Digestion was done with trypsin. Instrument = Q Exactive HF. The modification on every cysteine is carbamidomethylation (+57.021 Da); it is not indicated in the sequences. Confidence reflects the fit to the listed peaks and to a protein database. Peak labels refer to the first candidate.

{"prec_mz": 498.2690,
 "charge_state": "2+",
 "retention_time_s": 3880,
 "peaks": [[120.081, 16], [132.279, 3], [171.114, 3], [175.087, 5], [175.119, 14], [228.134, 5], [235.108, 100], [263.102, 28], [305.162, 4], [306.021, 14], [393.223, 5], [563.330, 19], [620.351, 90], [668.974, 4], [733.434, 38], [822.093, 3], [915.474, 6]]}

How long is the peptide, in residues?
The peptide is 9 residues long.

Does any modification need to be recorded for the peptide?
No.

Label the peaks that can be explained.
175.119 (y1 +R), 393.223 (y3 +AF), 563.330 (y5 +GL), 620.351 (y6 +G), 733.434 (y7 +L), 263.102 (b2 +DF), 305.162 (y2-NH3), 235.108 (a2), 171.114 (internal LG), 228.134 (internal LGG), 120.081 (immonium F)

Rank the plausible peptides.
  DFLGGLAFR (confidence 99%)

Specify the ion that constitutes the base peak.
The peak at m/z 235.108 is a2: the first 2 residues (DF), charge 1+, minus CO.

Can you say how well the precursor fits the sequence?
Against the calculated m/z of 498.2691, the error is -0.2 ppm.